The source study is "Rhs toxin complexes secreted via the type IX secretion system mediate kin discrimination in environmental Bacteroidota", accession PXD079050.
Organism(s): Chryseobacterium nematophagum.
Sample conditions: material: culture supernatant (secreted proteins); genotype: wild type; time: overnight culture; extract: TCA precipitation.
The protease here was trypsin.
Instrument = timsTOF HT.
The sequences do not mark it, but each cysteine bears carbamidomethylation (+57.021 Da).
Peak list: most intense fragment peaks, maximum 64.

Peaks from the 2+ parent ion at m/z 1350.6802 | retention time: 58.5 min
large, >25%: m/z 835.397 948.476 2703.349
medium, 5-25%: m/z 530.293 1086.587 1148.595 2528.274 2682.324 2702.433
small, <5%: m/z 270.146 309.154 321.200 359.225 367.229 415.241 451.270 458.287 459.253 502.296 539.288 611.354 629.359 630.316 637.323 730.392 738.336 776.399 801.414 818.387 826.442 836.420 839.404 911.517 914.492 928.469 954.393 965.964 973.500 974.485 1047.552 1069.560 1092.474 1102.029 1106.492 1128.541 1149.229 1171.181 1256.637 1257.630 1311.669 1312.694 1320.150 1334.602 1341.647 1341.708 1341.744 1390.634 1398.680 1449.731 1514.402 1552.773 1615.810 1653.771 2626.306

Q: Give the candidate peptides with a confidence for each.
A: {"ATPFIVTNEITDSYTVLPGDDYIR": "99%"}

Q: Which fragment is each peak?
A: 451.270 (y3+), 738.336 (y6+), 835.397 (y7+), 948.476 (y8+), 1047.552 (y9+), 1148.595 (y10+), 1311.669 (y11+), 1398.680 (y12+), 2528.274 (y22+), 270.146 (b3+), 530.293 (b5+), 629.359 (b6+), 973.500 (b9+), 1086.587 (b10+), 1552.773 (b14+), 1653.771 (b15+), 611.354 (b6-H2O+), 826.442 (b8-H2O+), 1069.560 (b10-NH3+), 1341.647 (parent-H2O++)

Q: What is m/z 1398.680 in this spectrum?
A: For m/z 1398.680, the assignment is y12+: the last 12 residues (SYTVLPGDDYIR), charge 1+.